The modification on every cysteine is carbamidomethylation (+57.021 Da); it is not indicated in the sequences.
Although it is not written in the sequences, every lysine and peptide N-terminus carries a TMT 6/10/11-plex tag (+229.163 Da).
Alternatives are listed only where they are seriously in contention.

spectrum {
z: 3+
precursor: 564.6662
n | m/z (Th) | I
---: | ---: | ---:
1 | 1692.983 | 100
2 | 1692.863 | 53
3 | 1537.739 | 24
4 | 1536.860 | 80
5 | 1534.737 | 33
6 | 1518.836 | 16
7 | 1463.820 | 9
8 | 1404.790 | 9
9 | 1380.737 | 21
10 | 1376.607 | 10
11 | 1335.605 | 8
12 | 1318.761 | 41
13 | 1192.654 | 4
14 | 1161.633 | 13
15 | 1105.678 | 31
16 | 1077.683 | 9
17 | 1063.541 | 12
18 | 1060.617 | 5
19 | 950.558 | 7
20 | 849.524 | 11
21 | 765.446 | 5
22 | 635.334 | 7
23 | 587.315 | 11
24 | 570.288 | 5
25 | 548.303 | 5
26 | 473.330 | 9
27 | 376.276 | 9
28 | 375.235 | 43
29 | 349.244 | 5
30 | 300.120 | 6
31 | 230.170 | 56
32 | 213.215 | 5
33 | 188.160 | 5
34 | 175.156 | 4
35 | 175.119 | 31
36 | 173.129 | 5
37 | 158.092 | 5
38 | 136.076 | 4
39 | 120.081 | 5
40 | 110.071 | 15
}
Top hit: FGNSLKPDSLR
Match probability: 99%
Could also be: none
Modifications: only the fixed ones
Molecular formula: C70[13C]8H128N18[15N]2O21
Matched intensity: 31%
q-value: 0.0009
Protein match: Aldo-keto reductase family 7 member A3 (AKR7A3, O95154)
Protein's organism: Homo sapiens
Precursor neutral mass: 1690.977 Da
Stretches of unproven order: F1-N3, L5-K6, P7-D8
Fragment matches: whole tag at 230.170, y3 at 375.235, b6 at 1105.678, y1 at 175.119, y5 at 587.315, a6 at 1077.683, b9 at 1404.790, b4 at 635.334, int. PDS at 300.120, b3 at 548.303, y1-NH3 at 158.092, imm. F at 120.081, a1 at 349.244, y5-NH3 at 570.288

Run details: The sample originates from Homo sapiens. Proteolysis was carried out with trypsin. The instrument in this experiment was Q Exactive HF-X. These are deconvoluted peaks, so an ion of higher charge, the precursor included, can appear at its 1+ m/z.